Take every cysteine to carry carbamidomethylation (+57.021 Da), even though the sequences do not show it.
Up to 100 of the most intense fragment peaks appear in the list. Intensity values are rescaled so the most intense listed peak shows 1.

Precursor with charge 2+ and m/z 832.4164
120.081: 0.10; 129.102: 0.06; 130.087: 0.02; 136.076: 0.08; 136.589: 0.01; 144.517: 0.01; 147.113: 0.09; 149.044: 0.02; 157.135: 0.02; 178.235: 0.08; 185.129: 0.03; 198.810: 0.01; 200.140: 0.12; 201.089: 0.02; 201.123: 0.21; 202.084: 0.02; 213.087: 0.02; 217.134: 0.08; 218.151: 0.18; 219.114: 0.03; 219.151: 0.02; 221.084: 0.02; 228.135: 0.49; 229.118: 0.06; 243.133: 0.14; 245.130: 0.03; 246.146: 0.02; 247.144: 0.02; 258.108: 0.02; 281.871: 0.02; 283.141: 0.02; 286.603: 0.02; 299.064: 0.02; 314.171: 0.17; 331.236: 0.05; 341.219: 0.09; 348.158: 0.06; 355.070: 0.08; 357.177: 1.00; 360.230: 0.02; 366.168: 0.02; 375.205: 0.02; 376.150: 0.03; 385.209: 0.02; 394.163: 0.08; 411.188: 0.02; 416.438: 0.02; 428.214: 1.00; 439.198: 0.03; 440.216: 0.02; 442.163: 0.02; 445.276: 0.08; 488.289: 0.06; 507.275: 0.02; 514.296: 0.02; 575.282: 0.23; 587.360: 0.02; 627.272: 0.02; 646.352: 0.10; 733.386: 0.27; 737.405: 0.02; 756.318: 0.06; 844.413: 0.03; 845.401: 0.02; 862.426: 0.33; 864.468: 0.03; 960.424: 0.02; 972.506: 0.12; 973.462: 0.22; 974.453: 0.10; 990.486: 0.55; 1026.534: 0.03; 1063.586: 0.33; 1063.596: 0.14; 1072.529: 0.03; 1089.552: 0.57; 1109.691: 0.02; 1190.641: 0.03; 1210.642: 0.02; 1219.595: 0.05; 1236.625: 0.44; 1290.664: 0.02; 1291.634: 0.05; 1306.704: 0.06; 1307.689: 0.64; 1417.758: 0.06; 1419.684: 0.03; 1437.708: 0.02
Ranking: {"[+43.0058]-AIEAFVQESNSNIAK": "90%"}
Theoretical neutral mass: 1662.8213 Da; Precursor error: -1.8 ppm; Bond coverage: 12 of 14; Protein: ATP synthase subunit d, mitochondrial (LOC113498054, A0A7E5W0A6); Position in protein: 99-113; Protein's organism: Trichoplusia ni; Precursor neutral mass: 1662.818 Da; Stretches of unproven order: A1-I2, N10-S11
Annotated peaks:
120.08  imm F
129.10  y1-H2O
130.09  y1-NH3
147.11  y1
157.14  IA-CO internal
185.13  IA internal
200.14  a2
201.09  EA internal
201.12  y2-NH3
202.08  SN internal
218.15  y2
219.11  AF internal
219.15  FV-CO internal
228.14  b2
243.13  IE internal
247.14  FV internal
258.11  QE internal
314.17  IEA internal
331.24  y3
348.16  EAF internal
357.18  b3
375.21  FVQ internal
428.21  b4
445.28  y4
514.30  y5-H2O
575.28  b5
646.35  y6
733.39  y7
844.41  y8-H2O
845.40  y8-NH3
862.43  y8
973.46  y9-NH3
990.49  y9
1072.53  y10-NH3
1089.55  y10
1219.60  y11-NH3
1236.63  y11
1419.68  y13-NH3

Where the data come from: Organisms in this study: Spodoptera frugiperda and Trichoplusia ni. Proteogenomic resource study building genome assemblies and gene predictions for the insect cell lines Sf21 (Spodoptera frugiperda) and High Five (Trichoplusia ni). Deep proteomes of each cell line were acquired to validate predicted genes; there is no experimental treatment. Sample conditions: strain: High Five; material: cells; extract: tryptic peptides, high pH reversed-phase prefractionated; method: MaxQuant Andromeda peak list, HCD FTMS. Digestion protease: trypsin. Fragment m/z values are singly charged equivalents where a charge could be assigned, and as recorded otherwise.